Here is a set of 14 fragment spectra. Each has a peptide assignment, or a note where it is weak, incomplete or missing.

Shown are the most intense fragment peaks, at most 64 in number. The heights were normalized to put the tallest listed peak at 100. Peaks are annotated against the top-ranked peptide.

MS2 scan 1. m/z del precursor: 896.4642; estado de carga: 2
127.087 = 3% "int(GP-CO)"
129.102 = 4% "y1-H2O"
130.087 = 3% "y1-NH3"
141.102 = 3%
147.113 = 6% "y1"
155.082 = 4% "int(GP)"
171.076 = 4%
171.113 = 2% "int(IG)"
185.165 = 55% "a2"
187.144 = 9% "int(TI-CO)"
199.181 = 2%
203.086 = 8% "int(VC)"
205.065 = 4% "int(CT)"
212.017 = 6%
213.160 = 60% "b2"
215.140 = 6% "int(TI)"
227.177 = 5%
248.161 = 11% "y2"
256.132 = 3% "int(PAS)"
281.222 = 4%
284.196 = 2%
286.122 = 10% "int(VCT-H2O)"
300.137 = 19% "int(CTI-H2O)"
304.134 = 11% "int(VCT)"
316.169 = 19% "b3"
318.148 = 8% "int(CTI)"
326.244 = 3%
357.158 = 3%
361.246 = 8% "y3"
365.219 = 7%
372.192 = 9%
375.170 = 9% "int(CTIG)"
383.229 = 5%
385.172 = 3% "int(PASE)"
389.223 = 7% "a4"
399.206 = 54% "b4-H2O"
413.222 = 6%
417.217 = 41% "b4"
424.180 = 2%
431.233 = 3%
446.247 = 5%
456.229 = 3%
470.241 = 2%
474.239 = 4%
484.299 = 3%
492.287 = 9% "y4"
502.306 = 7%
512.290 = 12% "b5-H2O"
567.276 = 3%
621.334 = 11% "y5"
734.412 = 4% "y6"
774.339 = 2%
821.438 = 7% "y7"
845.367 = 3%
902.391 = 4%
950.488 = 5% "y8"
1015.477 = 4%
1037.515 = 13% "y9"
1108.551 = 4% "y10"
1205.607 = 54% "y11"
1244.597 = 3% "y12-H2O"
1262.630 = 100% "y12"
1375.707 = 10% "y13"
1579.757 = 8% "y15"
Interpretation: IVCTIGPASESIEMLTK 0.90
Protein: Pyruvate kinase (pyk, P80885)
Position in protein: 6-22
Protein's organism: Bacillus subtilis

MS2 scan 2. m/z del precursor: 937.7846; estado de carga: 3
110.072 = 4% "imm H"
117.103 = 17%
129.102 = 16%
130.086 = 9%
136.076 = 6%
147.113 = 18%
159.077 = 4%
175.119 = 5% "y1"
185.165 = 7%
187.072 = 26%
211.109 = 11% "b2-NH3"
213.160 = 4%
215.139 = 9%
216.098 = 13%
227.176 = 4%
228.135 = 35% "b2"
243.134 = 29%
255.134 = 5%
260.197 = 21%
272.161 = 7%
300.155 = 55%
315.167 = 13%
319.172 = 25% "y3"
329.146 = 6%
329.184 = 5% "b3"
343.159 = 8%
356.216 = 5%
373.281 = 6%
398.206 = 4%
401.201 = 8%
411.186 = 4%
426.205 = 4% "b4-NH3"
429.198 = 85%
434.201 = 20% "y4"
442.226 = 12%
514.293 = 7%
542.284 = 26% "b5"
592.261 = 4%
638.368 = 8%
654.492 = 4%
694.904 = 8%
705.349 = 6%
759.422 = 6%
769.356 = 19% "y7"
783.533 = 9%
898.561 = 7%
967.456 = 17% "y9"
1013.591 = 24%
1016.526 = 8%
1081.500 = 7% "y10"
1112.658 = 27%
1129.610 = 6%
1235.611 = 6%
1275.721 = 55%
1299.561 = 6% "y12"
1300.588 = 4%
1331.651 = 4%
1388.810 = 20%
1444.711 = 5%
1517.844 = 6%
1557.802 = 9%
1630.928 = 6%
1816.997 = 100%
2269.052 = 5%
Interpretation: VQTNVLNDVIMDAVAM(ox)NPTPTHN(deam)GSR 0.85
Modified residues: oxidation on M16 and deamidation on N23
Share of listed intensity explained: 20%
Protein: GTPase Der (der, P50743)
Position in protein: 354-379
Protein's organism: Bacillus subtilis
Order not fixed by the main ion series: V1-Q2, N4-V5, L6-V14, A15-M16, P18-T19, P20-H22, G24-S25

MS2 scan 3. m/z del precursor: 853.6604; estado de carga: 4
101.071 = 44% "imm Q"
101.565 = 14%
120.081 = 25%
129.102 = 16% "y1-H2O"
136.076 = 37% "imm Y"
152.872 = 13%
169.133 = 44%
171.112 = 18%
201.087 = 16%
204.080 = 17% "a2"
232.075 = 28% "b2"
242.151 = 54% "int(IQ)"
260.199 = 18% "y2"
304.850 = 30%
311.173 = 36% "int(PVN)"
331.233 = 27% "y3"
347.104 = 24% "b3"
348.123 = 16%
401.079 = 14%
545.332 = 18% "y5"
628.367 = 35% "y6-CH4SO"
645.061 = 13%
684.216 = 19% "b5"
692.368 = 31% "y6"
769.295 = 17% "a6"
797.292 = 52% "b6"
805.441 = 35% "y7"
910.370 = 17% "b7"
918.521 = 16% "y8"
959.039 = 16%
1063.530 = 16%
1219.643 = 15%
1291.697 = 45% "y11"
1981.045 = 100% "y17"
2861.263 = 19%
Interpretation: GC[+71.0371]DC[+71.0371]YIIQSTSDPVNEHIMELLIM[+15.9949]VDALK picked at isotope +3 0.80 / GC[+71.0371]DC[+71.0371]YIIQSTSDPVN[+0.9840]EHIMELLIM[+15.9949]VDALK picked at isotope +2 0.05
Deamidation and a 13C precursor both add about 1 Da.
Protein: Ribose-phosphate pyrophosphokinase (prs, P14193)
Position in protein: 56-84
Protein's organism: Bacillus subtilis

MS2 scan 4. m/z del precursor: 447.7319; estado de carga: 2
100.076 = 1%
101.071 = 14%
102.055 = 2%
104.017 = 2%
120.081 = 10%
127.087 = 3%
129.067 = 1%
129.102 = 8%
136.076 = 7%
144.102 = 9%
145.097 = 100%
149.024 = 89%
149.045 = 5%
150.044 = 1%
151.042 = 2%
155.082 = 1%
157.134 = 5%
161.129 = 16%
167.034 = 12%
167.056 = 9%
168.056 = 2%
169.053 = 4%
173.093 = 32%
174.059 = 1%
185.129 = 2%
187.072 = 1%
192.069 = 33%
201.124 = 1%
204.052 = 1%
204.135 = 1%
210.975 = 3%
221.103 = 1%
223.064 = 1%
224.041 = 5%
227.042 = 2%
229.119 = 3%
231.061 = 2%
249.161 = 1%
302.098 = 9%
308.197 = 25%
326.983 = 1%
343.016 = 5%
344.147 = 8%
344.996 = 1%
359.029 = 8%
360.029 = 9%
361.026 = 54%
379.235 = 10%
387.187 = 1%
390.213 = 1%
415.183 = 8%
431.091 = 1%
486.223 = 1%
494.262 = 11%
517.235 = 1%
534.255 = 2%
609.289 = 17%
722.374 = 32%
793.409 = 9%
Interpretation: none found

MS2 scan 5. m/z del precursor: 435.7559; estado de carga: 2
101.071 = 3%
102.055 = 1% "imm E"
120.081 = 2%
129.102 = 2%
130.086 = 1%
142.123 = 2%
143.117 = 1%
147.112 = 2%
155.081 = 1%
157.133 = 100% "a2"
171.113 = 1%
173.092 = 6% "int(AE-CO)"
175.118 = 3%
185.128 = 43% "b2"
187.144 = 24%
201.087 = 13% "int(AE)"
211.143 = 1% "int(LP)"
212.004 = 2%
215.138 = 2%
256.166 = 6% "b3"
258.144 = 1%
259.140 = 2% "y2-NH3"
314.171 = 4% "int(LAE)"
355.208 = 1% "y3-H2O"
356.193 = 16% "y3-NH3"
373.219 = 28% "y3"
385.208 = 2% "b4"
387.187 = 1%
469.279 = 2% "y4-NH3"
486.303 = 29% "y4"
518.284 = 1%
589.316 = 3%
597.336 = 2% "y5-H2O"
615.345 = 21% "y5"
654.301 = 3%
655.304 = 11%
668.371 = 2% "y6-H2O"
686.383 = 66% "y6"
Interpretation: ALAELPSR(me) 0.60

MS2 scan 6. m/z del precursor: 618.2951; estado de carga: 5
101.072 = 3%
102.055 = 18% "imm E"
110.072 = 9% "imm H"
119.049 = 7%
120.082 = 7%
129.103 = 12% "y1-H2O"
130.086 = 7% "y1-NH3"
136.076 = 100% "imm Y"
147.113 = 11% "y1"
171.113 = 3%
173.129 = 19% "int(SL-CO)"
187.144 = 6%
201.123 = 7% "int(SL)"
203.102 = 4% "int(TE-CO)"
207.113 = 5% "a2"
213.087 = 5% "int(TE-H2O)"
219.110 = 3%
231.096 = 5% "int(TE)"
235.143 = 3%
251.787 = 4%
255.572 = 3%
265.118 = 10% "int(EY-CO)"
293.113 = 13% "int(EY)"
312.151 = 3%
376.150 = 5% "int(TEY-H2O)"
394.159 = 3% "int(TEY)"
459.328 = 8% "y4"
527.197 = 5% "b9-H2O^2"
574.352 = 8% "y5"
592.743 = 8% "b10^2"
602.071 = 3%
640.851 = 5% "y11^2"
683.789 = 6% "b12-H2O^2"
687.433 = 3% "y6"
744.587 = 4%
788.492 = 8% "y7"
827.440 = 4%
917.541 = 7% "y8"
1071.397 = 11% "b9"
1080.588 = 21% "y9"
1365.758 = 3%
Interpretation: AYNHDMHDSLVTEYETVYETLDALKK picked at isotope +2 0.90
Modified residues: none
Share of listed intensity explained: 85%
Protein: Pyrophosphatase PpaX (ppaX, Q9JMQ2)
Position in protein: 74-99
Protein's organism: Bacillus subtilis
Order not fixed by the main ion series: A1-S9, V11-E15, T16-V17, A23-K25

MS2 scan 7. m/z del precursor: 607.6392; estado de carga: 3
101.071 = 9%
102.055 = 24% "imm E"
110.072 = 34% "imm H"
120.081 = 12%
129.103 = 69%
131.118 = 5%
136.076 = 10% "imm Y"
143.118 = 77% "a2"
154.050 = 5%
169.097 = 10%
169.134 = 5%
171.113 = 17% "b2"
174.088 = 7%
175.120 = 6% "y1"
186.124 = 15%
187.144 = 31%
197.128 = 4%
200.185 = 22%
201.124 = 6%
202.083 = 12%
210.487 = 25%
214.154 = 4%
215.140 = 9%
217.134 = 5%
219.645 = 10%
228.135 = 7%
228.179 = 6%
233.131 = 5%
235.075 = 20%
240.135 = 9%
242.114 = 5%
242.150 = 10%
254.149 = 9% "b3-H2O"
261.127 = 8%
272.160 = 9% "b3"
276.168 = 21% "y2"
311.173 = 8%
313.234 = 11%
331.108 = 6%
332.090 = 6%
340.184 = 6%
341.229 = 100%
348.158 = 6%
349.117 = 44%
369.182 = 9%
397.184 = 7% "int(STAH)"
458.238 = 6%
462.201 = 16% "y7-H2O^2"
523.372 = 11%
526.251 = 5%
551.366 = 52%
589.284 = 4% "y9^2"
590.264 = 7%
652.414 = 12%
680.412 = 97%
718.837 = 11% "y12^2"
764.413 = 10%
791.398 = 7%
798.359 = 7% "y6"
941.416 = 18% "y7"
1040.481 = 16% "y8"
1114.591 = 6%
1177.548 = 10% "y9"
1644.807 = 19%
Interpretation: GITISTAHVE(me)YETETR 0.80

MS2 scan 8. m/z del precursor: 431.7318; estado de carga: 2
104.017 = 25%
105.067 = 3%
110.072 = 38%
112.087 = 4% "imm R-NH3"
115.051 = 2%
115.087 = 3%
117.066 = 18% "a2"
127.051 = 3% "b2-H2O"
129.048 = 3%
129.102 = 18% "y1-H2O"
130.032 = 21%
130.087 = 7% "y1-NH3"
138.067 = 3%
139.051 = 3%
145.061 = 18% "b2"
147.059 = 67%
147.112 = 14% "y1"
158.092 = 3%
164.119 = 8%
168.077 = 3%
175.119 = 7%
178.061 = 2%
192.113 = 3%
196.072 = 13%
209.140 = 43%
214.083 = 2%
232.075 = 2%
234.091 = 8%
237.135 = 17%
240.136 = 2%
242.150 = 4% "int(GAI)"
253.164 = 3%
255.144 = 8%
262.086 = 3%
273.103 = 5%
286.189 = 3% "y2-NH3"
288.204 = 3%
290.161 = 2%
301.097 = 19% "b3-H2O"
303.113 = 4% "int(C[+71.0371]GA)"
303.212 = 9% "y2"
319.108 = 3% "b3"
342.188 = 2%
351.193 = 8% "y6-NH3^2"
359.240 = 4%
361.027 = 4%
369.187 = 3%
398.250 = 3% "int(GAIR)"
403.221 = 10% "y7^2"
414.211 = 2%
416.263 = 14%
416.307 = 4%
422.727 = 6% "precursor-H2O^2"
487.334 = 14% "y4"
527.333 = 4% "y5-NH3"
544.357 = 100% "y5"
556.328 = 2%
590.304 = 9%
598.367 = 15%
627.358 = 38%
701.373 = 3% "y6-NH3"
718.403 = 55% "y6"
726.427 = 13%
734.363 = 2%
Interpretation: GSC[+71.0371]GAIRK 0.90
Protein: Purine nucleoside phosphorylase DeoD-type (deoD, O34925)
Position in protein: 89-96
Protein's organism: Bacillus subtilis

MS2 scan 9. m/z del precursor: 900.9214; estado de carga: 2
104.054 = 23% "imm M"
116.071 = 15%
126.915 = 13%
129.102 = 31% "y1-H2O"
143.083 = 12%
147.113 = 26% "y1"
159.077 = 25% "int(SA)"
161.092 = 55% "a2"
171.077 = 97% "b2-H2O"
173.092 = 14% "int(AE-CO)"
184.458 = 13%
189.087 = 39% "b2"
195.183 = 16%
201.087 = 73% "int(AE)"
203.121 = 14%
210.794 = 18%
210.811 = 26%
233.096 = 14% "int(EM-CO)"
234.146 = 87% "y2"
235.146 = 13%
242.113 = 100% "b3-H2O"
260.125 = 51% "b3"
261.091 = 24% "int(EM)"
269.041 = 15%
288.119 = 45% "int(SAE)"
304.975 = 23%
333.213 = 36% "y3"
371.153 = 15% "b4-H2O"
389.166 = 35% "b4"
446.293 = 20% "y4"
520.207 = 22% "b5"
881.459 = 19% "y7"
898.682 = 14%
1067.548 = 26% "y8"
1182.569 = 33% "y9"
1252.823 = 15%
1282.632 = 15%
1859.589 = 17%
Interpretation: TSAEMVDWYE(me)ELVSK 0.45 / TSAEMVDWYEE(me)LVSK 0.45
Same sequence; the site is what is uncertain.
Protein: Enolase (eno, P37869)
Position in protein: 266-280
Protein's organism: Bacillus subtilis

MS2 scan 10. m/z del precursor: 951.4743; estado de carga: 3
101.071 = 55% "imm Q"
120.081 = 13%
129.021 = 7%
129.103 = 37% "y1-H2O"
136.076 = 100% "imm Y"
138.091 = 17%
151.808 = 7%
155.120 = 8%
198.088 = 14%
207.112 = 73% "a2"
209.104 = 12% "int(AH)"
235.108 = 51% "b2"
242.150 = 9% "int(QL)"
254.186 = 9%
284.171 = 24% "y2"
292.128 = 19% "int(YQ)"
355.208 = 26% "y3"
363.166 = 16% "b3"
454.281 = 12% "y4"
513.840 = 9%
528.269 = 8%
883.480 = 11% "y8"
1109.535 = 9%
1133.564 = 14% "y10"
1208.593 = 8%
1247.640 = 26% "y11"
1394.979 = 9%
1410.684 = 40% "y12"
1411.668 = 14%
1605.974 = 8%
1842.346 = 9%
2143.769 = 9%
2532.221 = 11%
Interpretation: AYQSTTGIAGYTLLYNSYGMQLVAHK picked at isotope +2 0.85
Modified residues: none
Share of listed intensity explained: 75%
Protein: Fructose-1,6-bisphosphatase class 3 (fbp, Q45597)
Position in protein: 559-584
Protein's organism: Bacillus subtilis
Order not fixed by the main ion series: A1-Y2, S4-L14, S17-Y18, G19-L22, H25-K26

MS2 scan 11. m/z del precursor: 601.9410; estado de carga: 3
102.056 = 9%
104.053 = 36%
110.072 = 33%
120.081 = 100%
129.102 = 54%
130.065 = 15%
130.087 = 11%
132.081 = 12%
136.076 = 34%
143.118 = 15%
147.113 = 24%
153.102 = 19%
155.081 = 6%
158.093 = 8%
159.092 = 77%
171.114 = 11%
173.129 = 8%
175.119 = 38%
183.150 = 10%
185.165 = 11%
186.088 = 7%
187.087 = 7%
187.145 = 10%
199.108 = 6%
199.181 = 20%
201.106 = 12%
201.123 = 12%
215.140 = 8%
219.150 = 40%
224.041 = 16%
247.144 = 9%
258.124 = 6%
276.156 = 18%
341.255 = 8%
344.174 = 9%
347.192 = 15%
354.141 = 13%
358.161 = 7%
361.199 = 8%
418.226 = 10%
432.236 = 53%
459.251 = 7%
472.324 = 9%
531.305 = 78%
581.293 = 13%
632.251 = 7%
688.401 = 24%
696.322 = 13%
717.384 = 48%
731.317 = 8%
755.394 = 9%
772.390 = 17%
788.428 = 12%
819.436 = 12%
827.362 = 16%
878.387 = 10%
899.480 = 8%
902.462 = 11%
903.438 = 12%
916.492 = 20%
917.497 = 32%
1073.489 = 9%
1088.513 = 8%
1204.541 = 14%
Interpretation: none found

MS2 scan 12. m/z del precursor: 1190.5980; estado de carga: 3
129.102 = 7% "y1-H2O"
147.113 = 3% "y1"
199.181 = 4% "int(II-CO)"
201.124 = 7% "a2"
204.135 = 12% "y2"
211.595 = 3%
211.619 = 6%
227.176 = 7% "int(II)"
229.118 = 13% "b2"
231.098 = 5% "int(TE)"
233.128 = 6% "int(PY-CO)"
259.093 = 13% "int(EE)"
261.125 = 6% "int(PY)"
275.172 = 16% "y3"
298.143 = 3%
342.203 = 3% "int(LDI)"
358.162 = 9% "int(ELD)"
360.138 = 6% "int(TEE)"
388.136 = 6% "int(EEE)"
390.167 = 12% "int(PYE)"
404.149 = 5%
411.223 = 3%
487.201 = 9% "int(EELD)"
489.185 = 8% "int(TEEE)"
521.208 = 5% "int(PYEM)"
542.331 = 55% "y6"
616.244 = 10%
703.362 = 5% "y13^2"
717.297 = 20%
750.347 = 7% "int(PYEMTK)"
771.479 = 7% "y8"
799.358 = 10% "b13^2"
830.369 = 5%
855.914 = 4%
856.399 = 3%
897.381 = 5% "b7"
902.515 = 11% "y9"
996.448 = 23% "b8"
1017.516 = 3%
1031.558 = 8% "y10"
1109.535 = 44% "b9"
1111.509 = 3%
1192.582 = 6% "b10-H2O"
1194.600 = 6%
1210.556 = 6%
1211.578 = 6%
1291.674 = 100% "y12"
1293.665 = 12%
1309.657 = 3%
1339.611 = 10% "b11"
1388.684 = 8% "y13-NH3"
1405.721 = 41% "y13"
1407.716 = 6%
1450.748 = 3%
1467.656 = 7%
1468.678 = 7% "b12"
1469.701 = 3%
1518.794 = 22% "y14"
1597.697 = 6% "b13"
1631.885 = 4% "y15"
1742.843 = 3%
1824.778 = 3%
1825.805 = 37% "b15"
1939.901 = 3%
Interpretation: DLC[+71.0371]LQ[+0.9840]HDVLTEEELDIILNPYEMTKPGIAGK 0.80

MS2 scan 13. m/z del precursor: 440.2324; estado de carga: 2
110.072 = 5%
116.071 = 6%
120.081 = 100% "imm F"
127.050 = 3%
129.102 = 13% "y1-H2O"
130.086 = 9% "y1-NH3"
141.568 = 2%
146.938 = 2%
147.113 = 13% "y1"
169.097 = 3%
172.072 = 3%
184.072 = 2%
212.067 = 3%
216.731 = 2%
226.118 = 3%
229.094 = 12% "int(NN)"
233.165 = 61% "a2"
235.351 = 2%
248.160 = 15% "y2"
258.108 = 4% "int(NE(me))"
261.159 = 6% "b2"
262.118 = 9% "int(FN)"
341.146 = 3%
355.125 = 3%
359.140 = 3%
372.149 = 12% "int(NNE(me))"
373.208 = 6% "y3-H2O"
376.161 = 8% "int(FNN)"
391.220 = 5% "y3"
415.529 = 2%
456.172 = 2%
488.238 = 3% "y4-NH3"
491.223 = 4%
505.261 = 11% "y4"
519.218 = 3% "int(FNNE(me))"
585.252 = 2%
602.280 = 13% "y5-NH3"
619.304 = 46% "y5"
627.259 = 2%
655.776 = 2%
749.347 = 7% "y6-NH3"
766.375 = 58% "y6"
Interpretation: IFNNE(me)TK 0.90
Modified residues: methylation on E5
Share of listed intensity explained: 88%
Protein: Putative tRNA-binding protein YtpR (ytpR, O34943)
Position in protein: 37-43
Protein's organism: Bacillus subtilis
Order not fixed by the main ion series: none

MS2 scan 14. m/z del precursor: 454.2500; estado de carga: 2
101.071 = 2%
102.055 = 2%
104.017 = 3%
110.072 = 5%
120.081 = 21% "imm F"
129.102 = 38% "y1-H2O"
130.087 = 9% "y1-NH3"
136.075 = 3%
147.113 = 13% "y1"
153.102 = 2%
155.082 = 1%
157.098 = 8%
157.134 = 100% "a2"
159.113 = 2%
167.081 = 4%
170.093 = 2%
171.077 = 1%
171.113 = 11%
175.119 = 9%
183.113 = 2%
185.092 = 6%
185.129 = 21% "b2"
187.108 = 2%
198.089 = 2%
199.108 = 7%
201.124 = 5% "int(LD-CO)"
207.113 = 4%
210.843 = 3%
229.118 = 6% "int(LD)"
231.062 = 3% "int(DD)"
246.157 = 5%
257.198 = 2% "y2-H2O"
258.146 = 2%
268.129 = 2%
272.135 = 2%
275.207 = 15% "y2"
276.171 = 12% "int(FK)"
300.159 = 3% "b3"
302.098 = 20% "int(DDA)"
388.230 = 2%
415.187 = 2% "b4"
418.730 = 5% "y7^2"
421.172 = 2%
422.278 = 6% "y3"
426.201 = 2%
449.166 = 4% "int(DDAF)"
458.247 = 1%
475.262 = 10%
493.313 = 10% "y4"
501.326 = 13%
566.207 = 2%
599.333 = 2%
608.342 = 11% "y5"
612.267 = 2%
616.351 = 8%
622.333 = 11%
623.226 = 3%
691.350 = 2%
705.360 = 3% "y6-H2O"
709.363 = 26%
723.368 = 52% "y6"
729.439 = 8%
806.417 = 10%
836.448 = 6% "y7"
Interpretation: ALDDAFKK 0.99
Modified residues: none
Share of listed intensity explained: 66%
Protein: Trigger factor (tig, P80698)
Position in protein: 27-34
Protein's organism: Bacillus subtilis
Order not fixed by the main ion series: none

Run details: Taxon: Bacillus subtilis subsp. subtilis str. 168. Protein digestion was performed with trypsin. Instrument for these spectra: Q Exactive.